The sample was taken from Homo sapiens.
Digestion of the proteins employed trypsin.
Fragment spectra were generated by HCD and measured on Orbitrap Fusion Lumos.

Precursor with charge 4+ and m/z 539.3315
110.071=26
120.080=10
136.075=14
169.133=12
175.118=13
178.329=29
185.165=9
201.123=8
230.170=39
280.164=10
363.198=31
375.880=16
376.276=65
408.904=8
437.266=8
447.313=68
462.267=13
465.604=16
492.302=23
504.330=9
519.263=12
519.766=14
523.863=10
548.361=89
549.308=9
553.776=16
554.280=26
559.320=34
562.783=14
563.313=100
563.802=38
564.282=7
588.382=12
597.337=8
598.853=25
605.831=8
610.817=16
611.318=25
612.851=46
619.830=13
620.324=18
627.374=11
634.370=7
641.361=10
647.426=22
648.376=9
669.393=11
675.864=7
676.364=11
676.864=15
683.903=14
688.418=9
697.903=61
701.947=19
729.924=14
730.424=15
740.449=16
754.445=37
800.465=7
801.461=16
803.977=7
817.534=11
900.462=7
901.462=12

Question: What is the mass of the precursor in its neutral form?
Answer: It comes to 2153.297 Da, via (m/z − 1.00728) × 4.

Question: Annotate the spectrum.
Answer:
- imm. H, 110.071
- imm. Y, 136.075
- int(VT), 201.123
- intact tag, 230.170
- b8^3, 375.880
- y1, 376.276
- b9^3, 408.904
- y2, 447.313
- b11^3, 465.604
- y3, 548.361
- b8^2, 563.313
- b9^2, 612.851
- y4, 647.426
- b10^2, 669.393
- b11^2, 697.903
- b12^2, 754.445
- b13^2, 803.977
- y6, 817.534

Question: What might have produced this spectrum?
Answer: YVPVK[+229.1629]GDHVIGIVTAK[+229.1629] (0.99)